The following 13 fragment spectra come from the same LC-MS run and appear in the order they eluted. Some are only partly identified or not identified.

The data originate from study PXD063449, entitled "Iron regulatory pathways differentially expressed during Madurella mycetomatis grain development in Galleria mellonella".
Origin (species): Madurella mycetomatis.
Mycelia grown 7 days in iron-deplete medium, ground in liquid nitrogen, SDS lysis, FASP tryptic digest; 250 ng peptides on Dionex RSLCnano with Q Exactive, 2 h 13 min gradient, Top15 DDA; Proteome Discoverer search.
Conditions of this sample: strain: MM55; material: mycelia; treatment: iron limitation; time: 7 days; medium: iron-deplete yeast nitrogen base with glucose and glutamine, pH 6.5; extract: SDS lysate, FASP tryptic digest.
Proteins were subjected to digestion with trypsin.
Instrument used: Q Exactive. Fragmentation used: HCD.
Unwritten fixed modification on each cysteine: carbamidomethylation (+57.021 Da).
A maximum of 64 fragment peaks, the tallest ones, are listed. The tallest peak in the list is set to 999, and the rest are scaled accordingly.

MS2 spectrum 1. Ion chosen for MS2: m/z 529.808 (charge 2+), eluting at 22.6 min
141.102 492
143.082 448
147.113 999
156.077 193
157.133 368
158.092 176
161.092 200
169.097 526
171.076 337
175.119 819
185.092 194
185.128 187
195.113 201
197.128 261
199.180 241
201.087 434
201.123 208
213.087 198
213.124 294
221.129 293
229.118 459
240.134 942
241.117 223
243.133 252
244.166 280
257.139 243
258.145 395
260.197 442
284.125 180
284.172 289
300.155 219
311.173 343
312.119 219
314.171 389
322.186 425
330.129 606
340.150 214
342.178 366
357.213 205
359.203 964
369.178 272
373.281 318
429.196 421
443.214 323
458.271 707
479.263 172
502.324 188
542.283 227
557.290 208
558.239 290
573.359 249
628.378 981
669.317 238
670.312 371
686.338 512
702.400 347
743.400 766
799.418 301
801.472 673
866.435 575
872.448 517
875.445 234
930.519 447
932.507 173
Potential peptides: {"KEVEAELLK": "99%"}
Mods: none
Calculated mass: 1057.6019 Da
Intensity explained: 37%
Backbone bonds with an ion: 8 of 8
Species: Madurella mycetomatis
Peaks accounted for:
141.102 492 ?
143.082 448 ?
147.113 999 y1
156.077 193 ?
157.133 368 ?
158.092 176 ?
161.092 200 ?
169.097 526 ?
171.076 337 ?
175.119 819 ?
185.092 194 ?
185.128 187 ?
195.113 201 ?
197.128 261 ?
199.180 241 ?
201.087 434 ?
201.123 208 ?
213.087 198 ?
213.124 294 ?
221.129 293 ?
229.118 459 ?
240.134 942 b2-H2O
241.117 223 b2-NH3
243.133 252 ?
244.166 280 ?
257.139 243 ?
258.145 395 b2
260.197 442 y2
284.125 180 ?
284.172 289 ?
300.155 219 internal VEA
311.173 343 ?
312.119 219 internal EAE-H2O
314.171 389 internal AEL
322.186 425 ?
330.129 606 internal EAE
340.150 214 ?
342.178 366 ?
357.213 205 b3
359.203 964 ?
369.178 272 ?
373.281 318 y3
429.196 421 internal EVEA
443.214 323 internal EAEL
458.271 707 ?
479.263 172 ?
502.324 188 y4
542.283 227 ?
557.290 208 b5
558.239 290 ?
573.359 249 y5
628.378 981 ?
669.317 238 b6-NH3
670.312 371 ?
686.338 512 b6
702.400 347 y6
743.400 766 ?
799.418 301 b7
801.472 673 y7
866.435 575 ?
872.448 517 ?
875.445 234 ?
930.519 447 y8
932.507 173 ?
Likely interfering peptide: STEDGIVPSR (2+, m/z 530.77): y1 175.119, y3 359.203, y4 458.271, y6 628.378, y7 743.400, y8 872.448

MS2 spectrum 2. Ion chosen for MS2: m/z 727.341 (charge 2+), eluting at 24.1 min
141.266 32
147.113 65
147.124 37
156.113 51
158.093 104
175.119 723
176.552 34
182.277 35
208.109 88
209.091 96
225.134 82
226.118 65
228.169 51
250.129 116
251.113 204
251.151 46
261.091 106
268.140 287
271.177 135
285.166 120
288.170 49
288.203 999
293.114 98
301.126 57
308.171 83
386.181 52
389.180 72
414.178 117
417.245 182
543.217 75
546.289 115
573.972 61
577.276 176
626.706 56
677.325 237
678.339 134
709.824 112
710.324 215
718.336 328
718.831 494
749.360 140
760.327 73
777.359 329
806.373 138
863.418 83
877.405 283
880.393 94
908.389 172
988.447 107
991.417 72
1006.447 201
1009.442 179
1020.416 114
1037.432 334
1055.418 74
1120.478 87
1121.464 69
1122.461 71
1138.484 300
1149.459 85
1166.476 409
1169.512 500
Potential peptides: {"QRYEAEMEEIR": "99%"}
Mods: none
Calculated mass: 1452.6667 Da
Intensity explained: 76%
Backbone bonds with an ion: 9 of 10
Species: Madurella mycetomatis
Peaks accounted for:
141.266 32 ?
147.113 65 ?
147.124 37 ?
156.113 51 ?
158.093 104 y1-NH3
175.119 723 y1
176.552 34 ?
182.277 35 ?
208.109 88 ?
209.091 96 ?
225.134 82 ?
226.118 65 ?
228.169 51 ?
250.129 116 ?
251.113 204 ?
251.151 46 ?
261.091 106 internal EM
268.140 287 b2-NH3
271.177 135 y2-NH3
285.166 120 b2
288.170 49 ?
288.203 999 y2
293.114 98 internal YE
301.126 57 ?
308.171 83 ?
386.181 52 ?
389.180 72 b6(2+)
414.178 117 ?
417.245 182 y3
543.217 75 ?
546.289 115 y4
573.972 61 ?
577.276 176 b4
626.706 56 ?
677.325 237 y5
678.339 134 ?
709.824 112 ?
710.324 215 ?
718.336 328 precursor-H2O(2+)
718.831 494 precursor-NH3(2+)
749.360 140 a6
760.327 73 b6-NH3
777.359 329 b6
806.373 138 y6
863.418 83 ?
877.405 283 y7
880.393 94 a7
908.389 172 b7
988.447 107 y8-H2O
991.417 72 ?
1006.447 201 y8
1009.442 179 a8
1020.416 114 b8-NH3
1037.432 334 b8
1055.418 74 ?
1120.478 87 ?
1121.464 69 ?
1122.461 71 ?
1138.484 300 a9
1149.459 85 b9-NH3
1166.476 409 b9
1169.512 500 y9

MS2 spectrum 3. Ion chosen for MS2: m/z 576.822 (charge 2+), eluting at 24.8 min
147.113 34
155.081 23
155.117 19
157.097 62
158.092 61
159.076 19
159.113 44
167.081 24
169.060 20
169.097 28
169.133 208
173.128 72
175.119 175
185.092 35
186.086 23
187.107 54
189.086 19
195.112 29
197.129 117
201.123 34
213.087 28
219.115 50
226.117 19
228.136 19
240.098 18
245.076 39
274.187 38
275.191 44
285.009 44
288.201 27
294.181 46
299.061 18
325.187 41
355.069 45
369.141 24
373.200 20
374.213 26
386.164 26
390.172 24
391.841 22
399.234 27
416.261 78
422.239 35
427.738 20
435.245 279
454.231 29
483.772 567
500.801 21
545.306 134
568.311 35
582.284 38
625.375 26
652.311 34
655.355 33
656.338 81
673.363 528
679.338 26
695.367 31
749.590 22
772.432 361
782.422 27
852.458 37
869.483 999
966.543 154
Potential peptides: {"VSPPVQEQLR": "99%"}
Mods: none
Calculated mass: 1151.6299 Da
Intensity explained: 83%
Backbone bonds with an ion: 8 of 9
Species: Madurella mycetomatis
Peaks accounted for:
147.113 34 ?
155.081 23 ?
155.117 19 ?
157.097 62 internal SP-CO
158.092 61 y1-NH3
159.076 19 ?
159.113 44 a2
167.081 24 internal SP-H2O
169.060 20 ?
169.097 28 b2-H2O
169.133 208 internal PV-CO
173.128 72 ?
175.119 175 y1
185.092 35 internal SP
186.086 23 ?
187.107 54 b2
189.086 19 ?
195.112 29 internal PP
197.129 117 internal PV
201.123 34 ?
213.087 28 ?
219.115 50 ?
226.117 19 ?
228.136 19 internal VQ
240.098 18 ?
245.076 39 ?
274.187 38 ?
275.191 44 ?
285.009 44 ?
288.201 27 y2
294.181 46 internal PPV
299.061 18 ?
325.187 41 internal PVQ
355.069 45 ?
369.141 24 ?
373.200 20 ?
374.213 26 ?
386.164 26 internal QEQ
390.172 24 ?
391.841 22 ?
399.234 27 y3-NH3
416.261 78 y3
422.239 35 internal PPVQ
427.738 20 ?
435.245 279 y7(2+)
454.231 29 internal PVQE
483.772 567 y8(2+)
500.801 21 ?
545.306 134 y4
568.311 35 precursor-NH3(2+)
582.284 38 internal PVQEQ
625.375 26 ?
652.311 34 ?
655.355 33 y5-H2O
656.338 81 y5-NH3
673.363 528 y5
679.338 26 internal PPVQEQ
695.367 31 ?
749.590 22 ?
772.432 361 y6
782.422 27 ?
852.458 37 y7-NH3
869.483 999 y7
966.543 154 y8

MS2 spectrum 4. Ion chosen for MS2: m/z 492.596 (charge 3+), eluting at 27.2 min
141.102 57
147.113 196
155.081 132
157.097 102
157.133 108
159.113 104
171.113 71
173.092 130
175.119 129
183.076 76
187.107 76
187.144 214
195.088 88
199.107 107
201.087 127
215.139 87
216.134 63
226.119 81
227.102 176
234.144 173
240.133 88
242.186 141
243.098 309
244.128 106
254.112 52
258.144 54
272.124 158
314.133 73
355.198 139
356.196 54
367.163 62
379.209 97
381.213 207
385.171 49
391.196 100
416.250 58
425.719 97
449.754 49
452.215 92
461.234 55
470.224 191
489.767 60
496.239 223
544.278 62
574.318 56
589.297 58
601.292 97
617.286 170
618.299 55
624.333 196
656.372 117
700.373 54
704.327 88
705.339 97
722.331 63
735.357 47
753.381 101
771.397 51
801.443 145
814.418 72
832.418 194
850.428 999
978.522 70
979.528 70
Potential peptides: {"(ac)-AEAALKPEKDFSK": "99%"}
Mods: acetylation on the N-terminus
Calculated mass: 1474.7668 Da
Intensity explained: 64%
Backbone bonds with an ion: 11 of 12
Species: Madurella mycetomatis
Peaks accounted for:
141.102 57 ?
147.113 196 y1
155.081 132 ?
157.097 102 ?
157.133 108 ?
159.113 104 ?
171.113 71 ?
173.092 130 internal EA-CO
175.119 129 ?
183.076 76 internal EA-H2O
187.107 76 ?
187.144 214 ?
195.088 88 ?
199.107 107 internal PE-CO
201.087 127 internal EA
215.139 87 ?
216.134 63 y2-H2O
226.119 81 ?
227.102 176 internal PE
234.144 173 y2
240.133 88 internal EK-H2O
242.186 141 internal LK
243.098 309 b2
244.128 106 internal KD
254.112 52 internal EAA-H2O
258.144 54 internal EK
272.124 158 internal EAA
314.133 73 b3
355.198 139 internal KPE
356.196 54 ?
367.163 62 b4-H2O
379.209 97 ?
381.213 207 y3
385.171 49 b4
391.196 100 internal KDF
416.250 58 ?
425.719 97 y7(2+)
449.754 49 ?
452.215 92 ?
461.234 55 ?
470.224 191 internal PEKD
489.767 60 y8(2+)
496.239 223 y4
544.278 62 ?
574.318 56 ?
589.297 58 ?
601.292 97 ?
617.286 170 ?
618.299 55 ?
624.333 196 y5
656.372 117 ?
700.373 54 ?
704.327 88 internal PEKDFS
705.339 97 ?
722.331 63 ?
735.357 47 ?
753.381 101 y6
771.397 51 ?
801.443 145 ?
814.418 72 ?
832.418 194 y7-H2O
850.428 999 y7
978.522 70 y8
979.528 70 y8 iso1

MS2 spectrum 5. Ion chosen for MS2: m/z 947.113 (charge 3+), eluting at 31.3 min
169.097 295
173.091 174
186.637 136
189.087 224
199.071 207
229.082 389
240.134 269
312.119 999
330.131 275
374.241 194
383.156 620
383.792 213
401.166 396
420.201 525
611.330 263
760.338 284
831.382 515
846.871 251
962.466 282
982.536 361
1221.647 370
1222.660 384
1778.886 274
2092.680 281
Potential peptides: {"(ac)-ADTAENGSPGHQPGADAPAAGATEHLNIK": "60%", "another sequence or form": "40%"}
Peaks accounted for:
169.097 295 internal AP
173.091 174 internal TA
186.637 136 ?
189.087 224 ?
199.071 207 ?
229.082 389 b2
240.134 269 internal APA
312.119 999 b3-H2O
330.131 275 b3
374.241 194 y3
383.156 620 b4-H2O
383.792 213 ?
401.166 396 b4
420.201 525 internal PGHQ
611.330 263 y12(2+)
760.338 284 ?
831.382 515 ?
846.871 251 ?
962.466 282 ?
982.536 361 y9
1221.647 370 y12
1222.660 384 y12 iso1
1778.886 274 ?
2092.680 281 ?

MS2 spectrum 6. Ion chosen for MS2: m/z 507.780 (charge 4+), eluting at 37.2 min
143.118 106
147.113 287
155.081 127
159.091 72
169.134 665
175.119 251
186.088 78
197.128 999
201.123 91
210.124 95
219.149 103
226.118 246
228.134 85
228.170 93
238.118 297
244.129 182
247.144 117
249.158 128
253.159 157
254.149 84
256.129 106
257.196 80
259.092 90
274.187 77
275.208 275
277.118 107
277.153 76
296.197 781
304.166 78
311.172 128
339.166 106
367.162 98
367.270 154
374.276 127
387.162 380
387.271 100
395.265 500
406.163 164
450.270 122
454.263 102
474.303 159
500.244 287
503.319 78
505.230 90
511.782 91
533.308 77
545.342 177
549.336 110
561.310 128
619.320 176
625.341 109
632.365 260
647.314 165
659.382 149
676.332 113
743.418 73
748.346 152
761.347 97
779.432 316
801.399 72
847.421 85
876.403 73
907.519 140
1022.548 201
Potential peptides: {"VPVVPGTEGAVDKFEEVKK": "99%"}
Mods: none
Calculated mass: 2027.0939 Da
Intensity explained: 63%
Backbone bonds with an ion: 14 of 18
Species: Madurella mycetomatis
Peaks accounted for:
143.118 106 ?
147.113 287 y1
155.081 127 internal PG
159.091 72 ?
169.134 665 a2
175.119 251 ?
186.088 78 ?
197.128 999 b2
201.123 91 ?
210.124 95 ?
219.149 103 ?
226.118 246 ?
228.134 85 internal GAV
228.170 93 internal VK
238.118 297 internal PGT-H2O
244.129 182 internal DK
247.144 117 ?
249.158 128 ?
253.159 157 ?
254.149 84 internal VPG
256.129 106 internal PGT
257.196 80 y2-H2O
259.092 90 internal EE
274.187 77 ?
275.208 275 y2
277.118 107 internal FE
277.153 76 ?
296.197 781 b3
304.166 78 ?
311.172 128 ?
339.166 106 ?
367.162 98 ?
367.270 154 a4
374.276 127 y3
387.162 380 ?
387.271 100 ?
395.265 500 b4
406.163 164 internal FEE
450.270 122 internal PVVPG
454.263 102 y7(2+)
474.303 159 b5-H2O
500.244 287 ?
503.319 78 y4
505.230 90 internal FEEV
511.782 91 y8(2+)
533.308 77 ?
545.342 177 ?
549.336 110 b6
561.310 128 y9(2+)
619.320 176 ?
625.341 109 b13(2+)
632.365 260 y5
647.314 165 ?
659.382 149 ?
676.332 113 ?
743.418 73 ?
748.346 152 ?
761.347 97 ?
779.432 316 b8
801.399 72 ?
847.421 85 ?
876.403 73 ?
907.519 140 y7
1022.548 201 y8

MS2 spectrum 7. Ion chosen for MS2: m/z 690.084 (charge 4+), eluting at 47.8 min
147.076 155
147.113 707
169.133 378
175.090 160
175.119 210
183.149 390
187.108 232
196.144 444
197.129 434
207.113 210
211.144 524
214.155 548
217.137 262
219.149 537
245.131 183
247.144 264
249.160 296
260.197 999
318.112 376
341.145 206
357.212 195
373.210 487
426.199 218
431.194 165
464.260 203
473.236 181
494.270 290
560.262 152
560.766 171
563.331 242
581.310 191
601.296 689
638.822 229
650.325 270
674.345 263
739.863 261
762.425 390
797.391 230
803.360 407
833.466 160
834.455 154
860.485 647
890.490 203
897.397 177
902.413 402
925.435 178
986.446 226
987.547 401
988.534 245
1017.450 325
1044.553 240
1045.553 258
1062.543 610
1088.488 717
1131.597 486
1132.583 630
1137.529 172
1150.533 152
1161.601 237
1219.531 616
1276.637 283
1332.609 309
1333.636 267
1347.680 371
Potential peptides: {"QISDSKGDTAYLMADVSDVRTEDIK": "90%"}
Mods: none
Calculated mass: 2756.3175 Da
Intensity explained: 31%
Backbone bonds with an ion: 8 of 24
Species: Madurella mycetomatis
Peaks accounted for:
147.076 155 ?
147.113 707 y1
169.133 378 ?
175.090 160 ?
175.119 210 ?
183.149 390 ?
187.108 232 ?
196.144 444 ?
197.129 434 ?
207.113 210 ?
211.144 524 ?
214.155 548 a2
217.137 262 ?
219.149 537 ?
245.131 183 ?
247.144 264 ?
249.160 296 ?
260.197 999 y2
318.112 376 internal MAD
341.145 206 ?
357.212 195 y3-H2O
373.210 487 ?
426.199 218 b4-H2O
431.194 165 internal LMAD
464.260 203 ?
473.236 181 ?
494.270 290 ?
560.262 152 ?
560.766 171 ?
563.331 242 ?
581.310 191 y10(2+)
601.296 689 ?
638.822 229 y11(2+)
650.325 270 ?
674.345 263 y12(2+)
739.863 261 y13(2+)
762.425 390 ?
797.391 230 ?
803.360 407 ?
833.466 160 ?
834.455 154 ?
860.485 647 y7
890.490 203 ?
897.397 177 ?
902.413 402 ?
925.435 178 ?
986.446 226 b10-NH3
987.547 401 ?
988.534 245 ?
1017.450 325 ?
1044.553 240 ?
1045.553 258 ?
1062.543 610 y9
1088.488 717 ?
1131.597 486 ?
1132.583 630 ?
1137.529 172 ?
1150.533 152 ?
1161.601 237 y10
1219.531 616 ?
1276.637 283 y11
1332.609 309 ?
1333.636 267 ?
1347.680 371 y12

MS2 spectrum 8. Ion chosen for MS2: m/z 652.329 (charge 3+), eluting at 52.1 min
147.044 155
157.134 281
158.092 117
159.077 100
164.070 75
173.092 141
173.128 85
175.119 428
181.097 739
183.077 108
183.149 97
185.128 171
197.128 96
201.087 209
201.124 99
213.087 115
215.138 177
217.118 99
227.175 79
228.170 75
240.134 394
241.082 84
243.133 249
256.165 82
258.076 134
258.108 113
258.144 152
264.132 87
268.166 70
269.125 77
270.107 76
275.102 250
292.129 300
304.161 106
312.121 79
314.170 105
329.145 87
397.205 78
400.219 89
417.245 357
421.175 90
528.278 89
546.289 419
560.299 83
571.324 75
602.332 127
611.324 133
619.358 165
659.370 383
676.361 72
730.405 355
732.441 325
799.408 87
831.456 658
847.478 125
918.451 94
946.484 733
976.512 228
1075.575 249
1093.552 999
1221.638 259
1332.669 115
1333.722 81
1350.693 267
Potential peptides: {"YQEAIEKFDTAIELER": "99%"}
Mods: none
Calculated mass: 1953.9684 Da
Intensity explained: 67%
Backbone bonds with an ion: 13 of 15
Peaks accounted for:
147.044 155 ?
157.134 281 internal AI-CO
158.092 117 y1-NH3
159.077 100 ?
164.070 75 ?
173.092 141 internal TA
173.128 85 ?
175.119 428 y1
181.097 739 ?
183.077 108 internal EA-H2O
183.149 97 ?
185.128 171 internal AI
197.128 96 ?
201.087 209 internal EA
201.124 99 ?
213.087 115 ?
215.138 177 internal IE-CO
217.118 99 ?
227.175 79 ?
228.170 75 ?
240.134 394 internal EK-H2O
241.082 84 ?
243.133 249 internal IE
256.165 82 ?
258.076 134 ?
258.108 113 internal QE
258.144 152 internal EK
264.132 87 a2
268.166 70 ?
269.125 77 ?
270.107 76 ?
275.102 250 b2-NH3
292.129 300 b2
304.161 106 y2
312.121 79 ?
314.170 105 internal EAI
329.145 87 internal QEA
397.205 78 ?
400.219 89 y3-NH3
417.245 357 y3
421.175 90 b3
528.278 89 y4-H2O
546.289 419 y4
560.299 83 ?
571.324 75 ?
602.332 127 ?
611.324 133 y10(2+)
619.358 165 ?
659.370 383 y5
676.361 72 ?
730.405 355 y6
732.441 325 ?
799.408 87 ?
831.456 658 y7
847.478 125 ?
918.451 94 ?
946.484 733 y8
976.512 228 ?
1075.575 249 ?
1093.552 999 y9
1221.638 259 y10
1332.669 115 y11-H2O
1333.722 81 ?
1350.693 267 y11

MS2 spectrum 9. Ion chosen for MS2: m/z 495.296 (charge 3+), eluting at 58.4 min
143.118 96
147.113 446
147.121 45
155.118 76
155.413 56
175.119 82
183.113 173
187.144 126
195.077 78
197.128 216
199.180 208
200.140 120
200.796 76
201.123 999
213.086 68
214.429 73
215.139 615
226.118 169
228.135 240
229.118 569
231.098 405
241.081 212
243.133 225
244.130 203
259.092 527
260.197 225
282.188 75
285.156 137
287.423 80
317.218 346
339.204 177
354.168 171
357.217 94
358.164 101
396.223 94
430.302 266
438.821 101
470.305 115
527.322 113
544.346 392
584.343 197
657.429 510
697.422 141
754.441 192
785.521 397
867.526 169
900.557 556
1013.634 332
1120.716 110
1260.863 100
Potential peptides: {"VEELLDKLNLGIK": "99%"}
Mods: none
Calculated mass: 1482.8657 Da
Intensity explained: 70%
Backbone bonds with an ion: 11 of 12
Species: Madurella mycetomatis
Peaks accounted for:
143.118 96 ?
147.113 446 y1
147.121 45 ?
155.118 76 ?
155.413 56 ?
175.119 82 ?
183.113 173 ?
187.144 126 ?
195.077 78 ?
197.128 216 ?
199.180 208 ?
200.140 120 internal LN-CO
200.796 76 ?
201.123 999 a2
213.086 68 ?
214.429 73 ?
215.139 615 internal EL-CO
226.118 169 ?
228.135 240 internal LN
229.118 569 b2
231.098 405 internal EE-CO
241.081 212 internal EE-H2O
243.133 225 internal EL
244.130 203 internal DK
259.092 527 internal EE
260.197 225 y2
282.188 75 ?
285.156 137 internal NLG
287.423 80 ?
317.218 346 y3
339.204 177 ?
354.168 171 ?
357.217 94 ?
358.164 101 b3
396.223 94 ?
430.302 266 y4
438.821 101 ?
470.305 115 ?
527.322 113 y5-NH3
544.346 392 y5
584.343 197 ?
657.429 510 y6
697.422 141 ?
754.441 192 ?
785.521 397 y7
867.526 169 ?
900.557 556 y8
1013.634 332 y9
1120.716 110 ?
1260.863 100 ?

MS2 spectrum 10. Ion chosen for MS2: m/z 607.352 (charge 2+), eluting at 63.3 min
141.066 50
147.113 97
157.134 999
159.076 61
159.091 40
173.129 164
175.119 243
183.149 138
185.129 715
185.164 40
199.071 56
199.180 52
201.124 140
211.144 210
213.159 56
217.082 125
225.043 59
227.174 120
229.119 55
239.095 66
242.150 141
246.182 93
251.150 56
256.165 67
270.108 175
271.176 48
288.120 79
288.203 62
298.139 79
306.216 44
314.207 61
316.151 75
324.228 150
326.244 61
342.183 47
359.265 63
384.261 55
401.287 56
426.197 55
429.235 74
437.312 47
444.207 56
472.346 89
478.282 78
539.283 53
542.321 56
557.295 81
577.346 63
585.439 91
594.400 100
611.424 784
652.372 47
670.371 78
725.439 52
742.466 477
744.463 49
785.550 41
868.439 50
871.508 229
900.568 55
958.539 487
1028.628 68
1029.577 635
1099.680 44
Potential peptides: {"ALASEMPLLLR": "99%"}
Mods: none
Calculated mass: 1212.6900 Da
Intensity explained: 72%
Backbone bonds with an ion: 8 of 10
Species: Madurella mycetomatis
Peaks accounted for:
141.066 50 internal AS-H2O
147.113 97 ?
157.134 999 a2
159.076 61 internal AS
159.091 40 ?
173.129 164 ?
175.119 243 y1
183.149 138 internal PL-CO
185.129 715 b2
185.164 40 ?
199.071 56 internal SE-H2O
199.180 52 internal LL-CO
201.124 140 ?
211.144 210 internal PL
213.159 56 ?
217.082 125 internal SE
225.043 59 ?
227.174 120 internal LL
229.119 55 ?
239.095 66 ?
242.150 141 ?
246.182 93 ?
251.150 56 ?
256.165 67 b3
270.108 175 internal ASE-H2O
271.176 48 y2-NH3
288.120 79 internal ASE
288.203 62 y2
298.139 79 ?
306.216 44 y5(2+)
314.207 61 ?
316.151 75 ?
324.228 150 internal PLL
326.244 61 ?
342.183 47 internal MPL
359.265 63 ?
384.261 55 y3-NH3
401.287 56 y3
426.197 55 ?
429.235 74 ?
437.312 47 internal PLLL
444.207 56 ?
472.346 89 ?
478.282 78 ?
539.283 53 ?
542.321 56 ?
557.295 81 ?
577.346 63 ?
585.439 91 ?
594.400 100 y5-NH3
611.424 784 y5
652.372 47 ?
670.371 78 ?
725.439 52 y6-NH3
742.466 477 y6
744.463 49 ?
785.550 41 ?
868.439 50 ?
871.508 229 y7
900.568 55 ?
958.539 487 y8
1028.628 68 ?
1029.577 635 y9
1099.680 44 ?
Likely interfering peptide: LAGADTVLLIVK (2+, m/z 606.88): y1 147.113, b3 242.150, y2 246.182, y3 359.265, y4 472.346, y7 785.550, y11 1099.680

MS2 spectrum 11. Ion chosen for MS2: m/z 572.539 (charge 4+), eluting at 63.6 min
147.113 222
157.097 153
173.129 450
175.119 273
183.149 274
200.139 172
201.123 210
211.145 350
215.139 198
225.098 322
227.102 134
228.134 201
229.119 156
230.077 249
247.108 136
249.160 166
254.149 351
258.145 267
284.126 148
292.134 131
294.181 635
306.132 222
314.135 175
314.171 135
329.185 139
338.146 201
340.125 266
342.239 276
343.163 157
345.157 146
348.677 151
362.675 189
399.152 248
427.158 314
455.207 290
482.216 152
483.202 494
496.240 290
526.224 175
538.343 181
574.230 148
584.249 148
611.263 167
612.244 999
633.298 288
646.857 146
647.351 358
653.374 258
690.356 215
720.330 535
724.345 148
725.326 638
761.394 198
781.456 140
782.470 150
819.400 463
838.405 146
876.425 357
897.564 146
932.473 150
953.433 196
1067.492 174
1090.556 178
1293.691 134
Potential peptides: {"QYAHELIDNIGTLVSHSDFK": "90%"}
Mods: none
Calculated mass: 2286.1281 Da
Intensity explained: 54%
Backbone bonds with an ion: 7 of 19
Species: Madurella mycetomatis
Peaks accounted for:
147.113 222 y1
157.097 153 ?
173.129 450 ?
175.119 273 ?
183.149 274 ?
200.139 172 internal NI-CO
201.123 210 internal ID-CO
211.145 350 ?
215.139 198 internal TL
225.098 322 internal SH
227.102 134 ?
228.134 201 internal NI
229.119 156 internal ID
230.077 249 internal DN
247.108 136 ?
249.160 166 ?
254.149 351 ?
258.145 267 ?
284.126 148 ?
292.134 131 ?
294.181 635 y2
306.132 222 b5-H2O(2+)
314.135 175 ?
314.171 135 ?
329.185 139 ?
338.146 201 internal AHE
340.125 266 internal HSD
342.239 276 ?
343.163 157 internal IDN
345.157 146 b3-H2O
348.677 151 ?
362.675 189 b6-H2O(2+)
399.152 248 ?
427.158 314 internal SHSD
455.207 290 ?
482.216 152 b4-H2O
483.202 494 b4-NH3
496.240 290 y4
526.224 175 ?
538.343 181 ?
574.230 148 ?
584.249 148 ?
611.263 167 b5-H2O
612.244 999 b5-NH3
633.298 288 y5
646.857 146 ?
647.351 358 ?
653.374 258 ?
690.356 215 ?
720.330 535 y6
724.345 148 b6-H2O
725.326 638 b6-NH3
761.394 198 ?
781.456 140 ?
782.470 150 ?
819.400 463 y7
838.405 146 b7-NH3
876.425 357 ?
897.564 146 ?
932.473 150 ?
953.433 196 b8-NH3
1067.492 174 ?
1090.556 178 y10
1293.691 134 ?

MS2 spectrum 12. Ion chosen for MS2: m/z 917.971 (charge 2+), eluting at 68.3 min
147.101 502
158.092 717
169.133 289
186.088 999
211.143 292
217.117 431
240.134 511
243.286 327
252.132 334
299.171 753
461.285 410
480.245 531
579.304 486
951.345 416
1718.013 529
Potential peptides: {"NAISAGAADCILVVGFEK": "60%", "another sequence or form": "40%"}
Peaks accounted for:
147.101 502 ?
158.092 717 a2
169.133 289 ?
186.088 999 b2
211.143 292 ?
217.117 431 ?
240.134 511 ?
243.286 327 ?
252.132 334 ?
299.171 753 b3
461.285 410 ?
480.245 531 y4
579.304 486 y5
951.345 416 ?
1718.013 529 ?

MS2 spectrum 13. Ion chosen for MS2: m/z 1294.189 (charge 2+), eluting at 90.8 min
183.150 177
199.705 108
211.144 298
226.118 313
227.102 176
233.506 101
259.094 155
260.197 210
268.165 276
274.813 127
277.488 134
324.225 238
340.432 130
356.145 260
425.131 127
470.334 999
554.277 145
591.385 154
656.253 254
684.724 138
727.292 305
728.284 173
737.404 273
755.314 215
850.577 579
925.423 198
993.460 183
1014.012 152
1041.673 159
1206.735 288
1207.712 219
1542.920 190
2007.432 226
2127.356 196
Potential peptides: {"APEEGGADVVIIDDPQMPGLIPLIK": "90%"}
Mods: none
Calculated mass: 2586.3615 Da
Intensity explained: 42%
Backbone bonds with an ion: 6 of 24
Species: Madurella mycetomatis
Peaks accounted for:
183.150 177 ?
199.705 108 ?
211.144 298 ?
226.118 313 ?
227.102 176 ?
233.506 101 ?
259.094 155 ?
260.197 210 y2
268.165 276 internal PGL
274.813 127 ?
277.488 134 ?
324.225 238 ?
340.432 130 ?
356.145 260 internal PEE
425.131 127 ?
470.334 999 y4
554.277 145 ?
591.385 154 internal PGLIPL
656.253 254 ?
684.724 138 ?
727.292 305 b8
728.284 173 ?
737.404 273 ?
755.314 215 ?
850.577 579 y8
925.423 198 b10
993.460 183 ?
1014.012 152 ?
1041.673 159 ?
1206.735 288 y11
1207.712 219 ?
1542.920 190 ?
2007.432 226 ?
2127.356 196 ?